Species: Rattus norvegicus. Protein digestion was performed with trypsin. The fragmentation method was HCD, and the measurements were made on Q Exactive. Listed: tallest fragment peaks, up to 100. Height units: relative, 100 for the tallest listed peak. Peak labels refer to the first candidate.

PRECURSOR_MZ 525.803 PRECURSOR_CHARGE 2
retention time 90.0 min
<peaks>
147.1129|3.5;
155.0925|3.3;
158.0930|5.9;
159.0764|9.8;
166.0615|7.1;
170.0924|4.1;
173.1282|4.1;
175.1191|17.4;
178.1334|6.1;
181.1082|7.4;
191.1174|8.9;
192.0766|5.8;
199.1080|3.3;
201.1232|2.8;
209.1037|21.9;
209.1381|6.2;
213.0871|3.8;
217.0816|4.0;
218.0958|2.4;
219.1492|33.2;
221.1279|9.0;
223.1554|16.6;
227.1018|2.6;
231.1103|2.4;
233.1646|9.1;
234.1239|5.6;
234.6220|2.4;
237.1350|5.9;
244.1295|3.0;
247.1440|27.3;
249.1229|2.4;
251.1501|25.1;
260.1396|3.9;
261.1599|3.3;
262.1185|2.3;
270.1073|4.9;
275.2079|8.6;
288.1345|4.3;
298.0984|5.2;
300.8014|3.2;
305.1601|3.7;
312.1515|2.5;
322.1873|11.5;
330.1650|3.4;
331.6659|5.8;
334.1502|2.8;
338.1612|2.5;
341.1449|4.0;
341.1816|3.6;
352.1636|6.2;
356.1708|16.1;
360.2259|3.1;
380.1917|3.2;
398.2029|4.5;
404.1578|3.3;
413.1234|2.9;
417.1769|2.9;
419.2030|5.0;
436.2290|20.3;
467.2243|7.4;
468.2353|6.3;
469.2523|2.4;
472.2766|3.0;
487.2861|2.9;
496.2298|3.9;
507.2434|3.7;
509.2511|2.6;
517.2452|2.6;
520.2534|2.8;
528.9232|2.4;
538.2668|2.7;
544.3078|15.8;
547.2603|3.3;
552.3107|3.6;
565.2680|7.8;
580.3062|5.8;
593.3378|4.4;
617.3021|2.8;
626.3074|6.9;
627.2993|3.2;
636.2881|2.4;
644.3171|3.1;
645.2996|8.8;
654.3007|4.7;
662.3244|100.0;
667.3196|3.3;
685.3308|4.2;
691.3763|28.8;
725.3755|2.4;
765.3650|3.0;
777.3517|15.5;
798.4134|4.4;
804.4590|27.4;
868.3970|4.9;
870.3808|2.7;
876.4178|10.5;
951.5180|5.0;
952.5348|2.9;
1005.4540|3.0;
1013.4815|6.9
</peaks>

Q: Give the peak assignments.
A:
| m/z | ion |
|---|---|
| 147.1129 | y1 +K |
| 275.2079 | y2 +K |
| 487.2861 | y4 +PD |
| 544.3078 | y5 +G |
| 691.3763 | y6 +F |
| 804.4590 | y7 +I |
| 951.5180 | y8 +F |
| 247.1440 | b2 +VF |
| 360.2259 | b3 +I |
| 219.1492 | a2 |
| 270.1073 | internal-GPD |
| 341.1816 | internal-PDK |
| 398.2029 | internal-GPDK |
| 417.1769 | internal-FGPD |

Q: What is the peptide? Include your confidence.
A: VFIFGPDKK
Match confidence: almost certain